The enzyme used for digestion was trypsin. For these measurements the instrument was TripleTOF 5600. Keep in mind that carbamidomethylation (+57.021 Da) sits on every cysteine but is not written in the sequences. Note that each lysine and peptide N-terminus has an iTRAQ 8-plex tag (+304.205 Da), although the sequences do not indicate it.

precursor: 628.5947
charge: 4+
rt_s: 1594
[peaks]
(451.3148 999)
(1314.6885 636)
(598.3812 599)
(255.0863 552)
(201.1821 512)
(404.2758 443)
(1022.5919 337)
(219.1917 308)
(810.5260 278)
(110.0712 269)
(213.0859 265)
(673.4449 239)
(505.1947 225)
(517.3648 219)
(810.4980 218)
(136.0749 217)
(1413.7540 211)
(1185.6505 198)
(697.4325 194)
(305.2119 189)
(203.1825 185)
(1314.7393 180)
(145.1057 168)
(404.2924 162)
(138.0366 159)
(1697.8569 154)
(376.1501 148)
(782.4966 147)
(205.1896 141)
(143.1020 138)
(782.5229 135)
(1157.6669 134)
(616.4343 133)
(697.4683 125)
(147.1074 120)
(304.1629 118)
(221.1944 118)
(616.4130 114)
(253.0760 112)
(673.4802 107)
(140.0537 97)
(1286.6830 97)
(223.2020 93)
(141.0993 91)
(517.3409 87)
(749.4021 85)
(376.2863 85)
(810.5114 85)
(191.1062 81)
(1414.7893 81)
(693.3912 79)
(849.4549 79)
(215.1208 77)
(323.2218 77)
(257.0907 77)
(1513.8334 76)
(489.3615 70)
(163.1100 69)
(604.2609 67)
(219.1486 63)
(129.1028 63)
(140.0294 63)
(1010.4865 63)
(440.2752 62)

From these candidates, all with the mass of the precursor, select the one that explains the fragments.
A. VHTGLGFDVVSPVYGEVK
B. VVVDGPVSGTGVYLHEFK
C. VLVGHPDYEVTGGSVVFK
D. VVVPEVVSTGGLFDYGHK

C
Matched b and y ion counts: 3 for A, 3 for B, 12 for C and 2 for D.

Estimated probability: 99%
Peak identities:
451.3148,y(1)
598.3812,y(2)
697.4683,y(3)
404.2758,b(1)
517.3648,b(2)
616.4343,b(3)
673.4449,b(4)
810.5114,b(5)
1022.5919,b(7)
1185.6505,b(8)
1314.6885,b(9)
1413.7540,b(10)
1697.8569,b(14)-H2O
849.4549,b(14)-H2O++
376.2863,a(1)
489.3615,a(2)
213.0859,int(PD)
376.1501,int(PDY)
604.2609,int(PDYEV)
110.0712,immonium H
136.0749,immonium Y
305.2119,tag ion